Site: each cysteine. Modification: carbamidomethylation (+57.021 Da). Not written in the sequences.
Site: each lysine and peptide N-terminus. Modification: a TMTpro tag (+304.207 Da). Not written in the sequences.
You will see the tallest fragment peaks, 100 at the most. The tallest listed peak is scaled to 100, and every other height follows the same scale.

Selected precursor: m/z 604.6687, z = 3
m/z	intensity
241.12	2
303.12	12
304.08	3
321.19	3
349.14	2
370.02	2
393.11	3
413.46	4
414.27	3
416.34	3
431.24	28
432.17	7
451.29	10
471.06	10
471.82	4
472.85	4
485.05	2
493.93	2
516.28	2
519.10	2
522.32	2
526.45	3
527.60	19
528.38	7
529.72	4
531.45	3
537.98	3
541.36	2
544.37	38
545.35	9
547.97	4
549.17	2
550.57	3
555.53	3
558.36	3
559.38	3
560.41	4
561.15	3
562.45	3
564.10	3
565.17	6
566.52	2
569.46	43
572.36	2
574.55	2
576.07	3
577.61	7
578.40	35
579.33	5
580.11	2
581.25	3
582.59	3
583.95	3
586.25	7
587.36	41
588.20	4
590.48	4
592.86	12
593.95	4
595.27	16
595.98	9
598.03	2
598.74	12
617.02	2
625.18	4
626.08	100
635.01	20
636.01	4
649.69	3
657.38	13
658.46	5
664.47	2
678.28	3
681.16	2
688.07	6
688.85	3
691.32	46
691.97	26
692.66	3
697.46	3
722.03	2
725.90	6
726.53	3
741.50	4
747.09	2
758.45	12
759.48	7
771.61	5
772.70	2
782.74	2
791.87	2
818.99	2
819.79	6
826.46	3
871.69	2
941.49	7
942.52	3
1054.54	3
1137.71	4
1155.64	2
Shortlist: {"TYQEDLTLLQQR": "99%"}
PTMs: only the fixed ones
Molecular formula: C73[13C]7H131N19[15N]2O26
Error: +5.1 ppm
Bond coverage: 8 of 11
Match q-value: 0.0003
Source protein: Pericentrin (PCNT, O95613)
Protein positions: 533-544
Order taken from the database: T1-Q3, Q11-R12
Matched peaks:
303.12: y2
431.24: y3
544.37: y4
657.38: y5
758.45: y6
493.93: y8++
558.36: y9++
697.46: b3
826.46: b4
941.49: b5
1054.54: b6
527.60: b6++
1155.64: b7
578.40: b7++
635.01: b8++
691.32: b9++
626.08: b8-H2O++
541.36: a2
569.46: b7-H2O++ or b2
598.74: p-H2O+++
432.17: y3 13C
545.35: y4 13C
658.46: y5 13C
759.48: y6 13C
942.52: b5 13C

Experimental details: Sample origin: Homo sapiens. Sample conditions: strain: HEK293A; material: cells; extract: streptavidin pulldown of biotinylated proteins; multiplexed conditions: Galphaq(Q209L)-TurboID, Galphaq(wild type)-TurboID, TurboID-CaaX control. The digesting enzyme was trypsin. How were the spectra acquired? On Orbitrap Fusion, using CID. MS2 resolution: low (0.5 m/z tolerance).